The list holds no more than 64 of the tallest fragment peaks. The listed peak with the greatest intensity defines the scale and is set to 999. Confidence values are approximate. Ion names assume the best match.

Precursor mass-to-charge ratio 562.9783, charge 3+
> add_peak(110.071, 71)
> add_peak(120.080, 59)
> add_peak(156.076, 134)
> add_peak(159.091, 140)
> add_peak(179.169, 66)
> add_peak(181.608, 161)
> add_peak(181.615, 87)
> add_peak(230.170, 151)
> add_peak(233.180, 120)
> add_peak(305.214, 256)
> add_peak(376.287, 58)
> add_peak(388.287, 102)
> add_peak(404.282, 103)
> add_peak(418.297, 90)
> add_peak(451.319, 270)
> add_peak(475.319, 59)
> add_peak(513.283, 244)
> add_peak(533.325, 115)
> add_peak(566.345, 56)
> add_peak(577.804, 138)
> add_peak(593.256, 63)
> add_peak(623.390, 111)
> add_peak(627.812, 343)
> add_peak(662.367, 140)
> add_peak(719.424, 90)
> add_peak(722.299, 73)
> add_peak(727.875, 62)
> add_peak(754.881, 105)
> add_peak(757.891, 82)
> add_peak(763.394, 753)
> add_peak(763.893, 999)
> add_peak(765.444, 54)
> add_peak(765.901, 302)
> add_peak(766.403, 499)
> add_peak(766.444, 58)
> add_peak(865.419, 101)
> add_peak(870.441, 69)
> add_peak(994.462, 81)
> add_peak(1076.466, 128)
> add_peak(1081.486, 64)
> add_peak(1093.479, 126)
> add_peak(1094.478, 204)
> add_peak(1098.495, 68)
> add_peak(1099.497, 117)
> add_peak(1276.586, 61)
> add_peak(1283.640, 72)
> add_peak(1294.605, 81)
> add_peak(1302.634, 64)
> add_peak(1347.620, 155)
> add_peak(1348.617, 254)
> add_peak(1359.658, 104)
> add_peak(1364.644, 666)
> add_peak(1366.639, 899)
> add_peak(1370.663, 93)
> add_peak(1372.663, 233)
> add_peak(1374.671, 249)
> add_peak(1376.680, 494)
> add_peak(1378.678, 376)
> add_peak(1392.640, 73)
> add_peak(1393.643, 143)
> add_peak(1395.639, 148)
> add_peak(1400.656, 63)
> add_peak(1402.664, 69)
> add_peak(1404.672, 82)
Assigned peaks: nothing assigned
Putative IDs: no peptide assigned
Precursor neutral mass: 1685.913 Da

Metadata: The sample under study is from Homo sapiens. Urea lysis, reduction and alkylation, chloroform-methanol precipitation, LysC/trypsin digestion, TMT labelling, basic pH reversed-phase fractionation (96 concatenated to 24, 12 analysed), LC-MS/MS on Orbitrap Eclipse. Conditions of this sample: material: Merkel cell carcinoma cells. Protease for the digest: trypsin. Acquired on Orbitrap Eclipse with HCD.